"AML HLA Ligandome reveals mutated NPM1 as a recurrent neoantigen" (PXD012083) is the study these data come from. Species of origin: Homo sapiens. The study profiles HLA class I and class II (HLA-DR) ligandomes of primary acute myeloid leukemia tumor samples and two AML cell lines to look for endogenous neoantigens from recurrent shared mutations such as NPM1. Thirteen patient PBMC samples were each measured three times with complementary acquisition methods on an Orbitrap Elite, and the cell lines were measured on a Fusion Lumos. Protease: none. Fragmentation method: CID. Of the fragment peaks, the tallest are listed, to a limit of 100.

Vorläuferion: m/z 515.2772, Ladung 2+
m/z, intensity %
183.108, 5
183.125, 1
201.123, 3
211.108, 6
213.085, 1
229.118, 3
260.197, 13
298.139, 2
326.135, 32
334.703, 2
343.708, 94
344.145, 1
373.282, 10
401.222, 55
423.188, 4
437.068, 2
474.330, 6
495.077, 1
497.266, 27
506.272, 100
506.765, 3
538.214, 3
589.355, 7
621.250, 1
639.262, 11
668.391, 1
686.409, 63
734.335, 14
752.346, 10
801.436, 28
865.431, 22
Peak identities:
506.272 p-H2O²⁺
343.708 y6²⁺
686.409 y6
401.222 y7²⁺
326.135 b3-H2O
801.436 y7
865.431 b8-H2O
260.197 y2
639.262 b6-H2O
373.282 y3
752.346 b7-H2O
589.355 y5
211.108 b2-H2O
474.330 y4
423.188 b4-H2O
201.123 a2
506.765 p-NH3²⁺
538.214 b5-H2O
229.118 b2
334.703 y6-H2O²⁺
344.145 b3
First choice: EVDPDTILK (secure, 99%)
Matched intensity: 90%; Bond coverage: 6 of 8; From protein: Polymerase delta-interacting protein 3 (POLDIP3, Q9BY77); Position in protein: 392-400; Organism: Homo sapiens; Neutral mass: 1028.540 Da; Order not fixed by the main ion series: E1-V2, L8-K9